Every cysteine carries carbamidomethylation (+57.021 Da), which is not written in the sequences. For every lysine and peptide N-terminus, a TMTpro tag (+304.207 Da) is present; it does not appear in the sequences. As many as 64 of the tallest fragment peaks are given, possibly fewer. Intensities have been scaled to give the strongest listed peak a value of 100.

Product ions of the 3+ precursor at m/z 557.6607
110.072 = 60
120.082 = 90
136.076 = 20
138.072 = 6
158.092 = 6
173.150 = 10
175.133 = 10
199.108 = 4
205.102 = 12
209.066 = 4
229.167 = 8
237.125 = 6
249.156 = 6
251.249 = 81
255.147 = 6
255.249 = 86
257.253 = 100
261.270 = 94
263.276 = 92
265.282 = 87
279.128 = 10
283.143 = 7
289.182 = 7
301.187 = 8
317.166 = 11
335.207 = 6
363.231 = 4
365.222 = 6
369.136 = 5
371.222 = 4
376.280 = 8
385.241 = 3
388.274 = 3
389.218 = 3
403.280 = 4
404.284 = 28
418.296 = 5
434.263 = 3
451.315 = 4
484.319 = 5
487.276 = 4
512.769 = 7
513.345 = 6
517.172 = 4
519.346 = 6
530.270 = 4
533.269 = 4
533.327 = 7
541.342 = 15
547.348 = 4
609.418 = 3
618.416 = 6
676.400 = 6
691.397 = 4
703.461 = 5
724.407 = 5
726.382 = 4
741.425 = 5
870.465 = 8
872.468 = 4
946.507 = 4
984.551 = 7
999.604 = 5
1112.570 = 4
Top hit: VHFLEEQVLPR
Confidence: 0.55
Annotated peaks:
110.072 = 60 [H immonium]
120.082 = 90 [F immonium]
136.076 = 20 [none]
138.072 = 6 [none]
158.092 = 6 [y1-NH3]
173.150 = 10 [none]
175.133 = 10 [none]
199.108 = 4 [none]
205.102 = 12 [none]
209.066 = 4 [none]
229.167 = 8 [none]
237.125 = 6 [none]
249.156 = 6 [none]
251.249 = 81 [none]
255.147 = 6 [y2-NH3]
255.249 = 86 [none]
257.253 = 100 [none]
261.270 = 94 [none]
263.276 = 92 [none]
265.282 = 87 [none]
279.128 = 10 [none]
283.143 = 7 [none]
289.182 = 7 [none]
301.187 = 8 [none]
317.166 = 11 [none]
335.207 = 6 [none]
363.231 = 4 [none]
365.222 = 6 [none]
369.136 = 5 [none]
371.222 = 4 [y6(2+)]
376.280 = 8 [none]
385.241 = 3 [none]
388.274 = 3 [none]
389.218 = 3 [none]
403.280 = 4 [none]
404.284 = 28 [b1]
418.296 = 5 [none]
434.263 = 3 [none]
451.315 = 4 [none]
484.319 = 5 [y4]
487.276 = 4 [none]
512.769 = 7 [none]
513.345 = 6 [a2]
517.172 = 4 [none]
519.346 = 6 [none]
530.270 = 4 [none]
533.269 = 4 [none]
533.327 = 7 [none]
541.342 = 15 [b2]
547.348 = 4 [none]
609.418 = 3 [none]
618.416 = 6 [none]
676.400 = 6 [none]
691.397 = 4 [b9-H2O(2+)]
703.461 = 5 [none]
724.407 = 5 [y6-NH3]
726.382 = 4 [none]
741.425 = 5 [y6]
870.465 = 8 [y7]
872.468 = 4 [none]
946.507 = 4 [none]
984.551 = 7 [none]
999.604 = 5 [none]
1112.570 = 4 [none]

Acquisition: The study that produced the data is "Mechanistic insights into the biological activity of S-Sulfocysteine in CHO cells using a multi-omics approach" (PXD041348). The sample is from Cricetulus griseus. Recorded for this sample: run type: fraction series; strain: CHO-K1 GS; material: cells; extract: tryptic peptides, high pH reversed-phase fraction; fraction: fraction 3. Protease for the digest: trypsin. Data acquired on timsTOF Pro.